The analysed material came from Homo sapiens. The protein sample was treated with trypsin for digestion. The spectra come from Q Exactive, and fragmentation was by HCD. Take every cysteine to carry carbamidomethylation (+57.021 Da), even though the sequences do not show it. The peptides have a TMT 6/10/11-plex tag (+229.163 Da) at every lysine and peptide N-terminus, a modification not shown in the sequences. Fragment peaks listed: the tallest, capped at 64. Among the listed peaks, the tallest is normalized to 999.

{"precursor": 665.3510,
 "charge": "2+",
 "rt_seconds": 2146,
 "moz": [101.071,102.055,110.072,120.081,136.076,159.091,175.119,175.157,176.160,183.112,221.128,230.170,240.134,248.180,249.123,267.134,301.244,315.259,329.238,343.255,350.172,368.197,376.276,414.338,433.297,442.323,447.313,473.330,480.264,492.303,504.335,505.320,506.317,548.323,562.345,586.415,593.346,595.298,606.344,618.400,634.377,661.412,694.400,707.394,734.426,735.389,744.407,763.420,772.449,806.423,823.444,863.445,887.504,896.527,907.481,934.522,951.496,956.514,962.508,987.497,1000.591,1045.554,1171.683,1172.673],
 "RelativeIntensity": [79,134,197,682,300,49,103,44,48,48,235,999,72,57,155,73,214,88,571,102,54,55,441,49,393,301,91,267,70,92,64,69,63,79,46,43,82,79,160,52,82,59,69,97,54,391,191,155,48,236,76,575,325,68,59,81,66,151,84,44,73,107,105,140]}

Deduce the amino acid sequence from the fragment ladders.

The uncharged mass of the precursor at m/z 665.3510 (2+) is 1328.687 Da.

In the b series, reading runs from the N-terminus and begins at a proton (1.007):
b1 329.238: +328.231 = V with the terminal +229.16
b2 492.303: +163.065 = Y
b3 606.344: +114.041 = N
b4 735.389: +129.045 = E
b5 806.423: +71.034 = A
b6 863.445: +57.022 = G
b7 962.508: +99.063 = V
Last b -> MH+ - H2O (whole peptide): 349.18 = a gap, left open

What the steps support is VYNEAGV<gap 349.18>; they leave the rest open.

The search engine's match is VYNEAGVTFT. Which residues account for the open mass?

349.18 = TFT (calculated 349.164)
Whole peptide: calculated 1328.682 Da, measured 1328.687.

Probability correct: 99%
Annotated peaks: y1-H2O (102.06) | immonium F (120.08) | immonium Y (136.08) | tag ion (230.17) | y2-H2O (249.12) | y2 (267.13) | a1 (301.24) | b1 (329.24) | y3-H2O (350.17) | b2 (492.30) | b3 (606.34) | a4 (707.39) | b4 (735.39) | b5 (806.42) | b6 (863.45) | a7 (934.52) | b7 (962.51) | b8-H2O (1045.55)